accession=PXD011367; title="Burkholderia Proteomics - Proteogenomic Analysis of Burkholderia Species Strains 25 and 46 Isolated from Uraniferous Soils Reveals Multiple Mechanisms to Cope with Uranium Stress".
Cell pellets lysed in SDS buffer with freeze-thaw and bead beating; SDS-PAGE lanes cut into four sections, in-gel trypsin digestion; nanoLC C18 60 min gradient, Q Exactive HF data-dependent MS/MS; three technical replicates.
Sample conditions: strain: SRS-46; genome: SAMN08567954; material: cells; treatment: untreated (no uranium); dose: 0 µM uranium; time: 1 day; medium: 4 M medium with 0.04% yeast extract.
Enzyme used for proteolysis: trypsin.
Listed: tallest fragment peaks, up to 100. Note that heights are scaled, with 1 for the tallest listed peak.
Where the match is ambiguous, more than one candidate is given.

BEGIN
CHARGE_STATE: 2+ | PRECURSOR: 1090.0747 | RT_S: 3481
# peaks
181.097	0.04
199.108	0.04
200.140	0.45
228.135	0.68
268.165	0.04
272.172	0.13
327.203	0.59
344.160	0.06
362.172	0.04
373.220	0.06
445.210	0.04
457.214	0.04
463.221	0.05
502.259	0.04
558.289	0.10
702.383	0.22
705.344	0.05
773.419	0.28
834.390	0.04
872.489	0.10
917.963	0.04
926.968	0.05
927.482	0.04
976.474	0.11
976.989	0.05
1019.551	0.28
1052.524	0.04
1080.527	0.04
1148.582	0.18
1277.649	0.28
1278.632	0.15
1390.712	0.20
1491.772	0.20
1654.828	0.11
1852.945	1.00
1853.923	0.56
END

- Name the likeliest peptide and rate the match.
  NLVPTYTLEEFVASLETPR
Conf.: 99%

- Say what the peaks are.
  1852.95 [y16], 228.14 [b2], 327.20 [b3], 200.14 [a2], 1277.65 [y11], 773.42 [y7], 1019.55 [y9], 702.38 [y6], 1390.71 [y12], 1491.77 [y13], 1148.58 [y10], 272.17 [y2], 1654.83 [y14], 872.49 [y8], 373.22 [y3], 344.16 [int(PTY-H2O)], 463.22 [int(PTYT)], 926.97 [y16^2], 705.34 [int(PTYTLE)], 181.10 [int(PT-H2O)], 199.11 [int(PT)], 917.96 [y16-H2O^2], 502.26 [y4], 362.17 [int(PTY)]

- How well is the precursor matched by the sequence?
  We calculate m/z 1090.0677, so the error is +6.4 ppm.